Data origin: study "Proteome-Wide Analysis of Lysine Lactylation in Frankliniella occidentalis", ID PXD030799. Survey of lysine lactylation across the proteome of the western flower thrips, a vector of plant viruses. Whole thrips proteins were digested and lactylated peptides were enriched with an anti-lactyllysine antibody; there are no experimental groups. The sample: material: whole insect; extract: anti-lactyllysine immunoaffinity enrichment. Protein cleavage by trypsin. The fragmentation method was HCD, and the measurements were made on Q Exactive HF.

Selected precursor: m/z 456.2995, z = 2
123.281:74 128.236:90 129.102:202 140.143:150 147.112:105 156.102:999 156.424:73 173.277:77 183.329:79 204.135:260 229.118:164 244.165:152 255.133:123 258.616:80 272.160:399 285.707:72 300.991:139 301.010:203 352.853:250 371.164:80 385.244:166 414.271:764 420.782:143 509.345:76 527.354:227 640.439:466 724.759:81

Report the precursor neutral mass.
Neutral mass: 910.584 Da; formula: (m/z − 1.00728) × 2.

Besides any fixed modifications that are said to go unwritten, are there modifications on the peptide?
Yes, report lactylation on K2.

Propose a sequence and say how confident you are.
AK[+72.0211]LLPLGK, 0.90

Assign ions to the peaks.
129.102: y1-H2O; 147.112: y1; 204.135: y2; 244.165: a2; 255.133: b2-NH3; 272.160: b2; 385.244: b3; 414.271: y4; 420.782: y7 2+; 527.354: y5; 640.439: y6

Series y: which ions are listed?
y1, y2, y4, y5, y6 and y7.